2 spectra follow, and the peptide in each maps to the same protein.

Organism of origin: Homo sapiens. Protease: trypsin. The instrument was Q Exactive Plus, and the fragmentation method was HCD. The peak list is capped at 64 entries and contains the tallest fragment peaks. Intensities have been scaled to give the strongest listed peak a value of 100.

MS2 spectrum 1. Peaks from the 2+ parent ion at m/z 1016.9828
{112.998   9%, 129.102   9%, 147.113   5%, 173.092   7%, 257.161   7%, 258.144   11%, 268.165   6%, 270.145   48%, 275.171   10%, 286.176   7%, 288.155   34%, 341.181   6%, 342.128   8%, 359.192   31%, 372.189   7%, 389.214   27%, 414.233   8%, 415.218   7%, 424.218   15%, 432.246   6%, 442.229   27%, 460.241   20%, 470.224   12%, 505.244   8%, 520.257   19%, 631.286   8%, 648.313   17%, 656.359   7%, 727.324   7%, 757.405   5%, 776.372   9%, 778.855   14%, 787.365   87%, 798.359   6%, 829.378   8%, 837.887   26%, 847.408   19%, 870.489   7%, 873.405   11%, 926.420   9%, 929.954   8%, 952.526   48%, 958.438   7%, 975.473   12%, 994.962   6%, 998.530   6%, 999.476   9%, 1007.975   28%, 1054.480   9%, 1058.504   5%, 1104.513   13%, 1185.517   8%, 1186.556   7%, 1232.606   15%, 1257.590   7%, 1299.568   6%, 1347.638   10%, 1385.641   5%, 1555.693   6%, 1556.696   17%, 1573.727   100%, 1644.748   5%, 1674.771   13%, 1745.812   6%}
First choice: SSLATPEDKEQAQQMNQK
Reliability: firm
Peaks accounted for:
{112.998   9% [none], 129.102   9% [y1-H2O], 147.113   5% [y1], 173.092   7% [AT internal], 257.161   7% [y2-H2O], 258.144   11% [y2-NH3], 268.165   6% [LAT-H2O internal], 270.145   48% [b3-H2O], 275.171   10% [y2], 286.176   7% [LAT internal], 288.155   34% [b3], 341.181   6% [b4-H2O], 342.128   8% [PED internal], 359.192   31% [b4], 372.189   7% [y3-NH3], 389.214   27% [y3], 414.233   8% [none], 415.218   7% [none], 424.218   15% [none], 432.246   6% [a5], 442.229   27% [b5-H2O], 460.241   20% [b5], 470.224   12% [PEDK internal], 505.244   8% [none], 520.257   19% [y4], 631.286   8% [y5-NH3], 648.313   17% [y5], 656.359   7% [none], 727.324   7% [PEDKEQ internal], 757.405   5% [none], 776.372   9% [y6], 778.855   14% [y13-NH3(2+)], 787.365   87% [y13(2+)], 798.359   6% [none], 829.378   8% [y14-NH3(2+)], 837.887   26% [y14(2+)], 847.408   19% [y7], 870.489   7% [none], 873.405   11% [y15(2+)], 926.420   9% [none], 929.954   8% [y16(2+)], 952.526   48% [none], 958.438   7% [y8-NH3], 975.473   12% [y8], 994.962   6% [none], 998.530   6% [none], 999.476   9% [none], 1007.975   28% [prec-H2O(2+)], 1054.480   9% [none], 1058.504   5% [b10], 1104.513   13% [y9], 1185.517   8% [none], 1186.556   7% [b11], 1232.606   15% [y10], 1257.590   7% [b12], 1299.568   6% [none], 1347.638   10% [y11], 1385.641   5% [b13], 1555.693   6% [none], 1556.696   17% [y13-NH3], 1573.727   100% [y13], 1644.748   5% [b15], 1674.771   13% [y14], 1745.812   6% [y15]}

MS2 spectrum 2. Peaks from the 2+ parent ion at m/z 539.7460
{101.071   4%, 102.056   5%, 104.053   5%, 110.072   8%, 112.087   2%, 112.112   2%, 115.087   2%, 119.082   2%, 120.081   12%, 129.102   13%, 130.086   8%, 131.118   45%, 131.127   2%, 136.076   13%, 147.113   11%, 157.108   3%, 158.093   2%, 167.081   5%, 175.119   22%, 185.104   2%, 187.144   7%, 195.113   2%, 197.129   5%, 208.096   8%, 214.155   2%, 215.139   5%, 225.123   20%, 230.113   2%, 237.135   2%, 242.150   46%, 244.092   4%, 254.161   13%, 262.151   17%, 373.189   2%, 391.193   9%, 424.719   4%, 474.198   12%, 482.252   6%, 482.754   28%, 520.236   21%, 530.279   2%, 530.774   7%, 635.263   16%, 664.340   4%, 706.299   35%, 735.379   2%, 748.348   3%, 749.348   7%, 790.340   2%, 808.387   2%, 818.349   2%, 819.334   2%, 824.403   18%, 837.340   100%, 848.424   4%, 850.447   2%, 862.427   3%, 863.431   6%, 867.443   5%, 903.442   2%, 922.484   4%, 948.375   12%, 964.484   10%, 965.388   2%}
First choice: LQMADEESR
Reliability: firm
Peaks accounted for:
{101.071   4% [Imm-Q], 102.056   5% [Imm-E], 104.053   5% [Imm-M], 110.072   8% [none], 112.087   2% [Imm-R-NH3], 112.112   2% [none], 115.087   2% [none], 119.082   2% [none], 120.081   12% [none], 129.102   13% [none], 130.086   8% [none], 131.118   45% [none], 131.127   2% [none], 136.076   13% [none], 147.113   11% [none], 157.108   3% [y1-H2O], 158.093   2% [y1-NH3], 167.081   5% [none], 175.119   22% [y1], 185.104   2% [none], 187.144   7% [none], 195.113   2% [none], 197.129   5% [none], 208.096   8% [none], 214.155   2% [a2], 215.139   5% [none], 225.123   20% [b2-NH3], 230.113   2% [none], 237.135   2% [none], 242.150   46% [b2], 244.092   4% [none], 254.161   13% [none], 262.151   17% [y2], 373.189   2% [b3], 391.193   9% [y3], 424.719   4% [none], 474.198   12% [y8-H2O(2+)], 482.252   6% [none], 482.754   28% [none], 520.236   21% [y4], 530.279   2% [none], 530.774   7% [none], 635.263   16% [y5], 664.340   4% [none], 706.299   35% [y6], 735.379   2% [none], 748.348   3% [none], 749.348   7% [none], 790.340   2% [none], 808.387   2% [none], 818.349   2% [none], 819.334   2% [y7-H2O], 824.403   18% [none], 837.340   100% [y7], 848.424   4% [none], 850.447   2% [none], 862.427   3% [none], 863.431   6% [none], 867.443   5% [none], 903.442   2% [none], 922.484   4% [none], 948.375   12% [y8-NH3], 964.484   10% [none], 965.388   2% [none]}

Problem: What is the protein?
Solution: Prolactin (PRL, P01236).

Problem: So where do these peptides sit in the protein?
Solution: SSLATPEDKEQAQQMNQK (89-106), LQMADEESR (184-192).

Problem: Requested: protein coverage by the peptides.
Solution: 12%, that is 27 of 227 residues.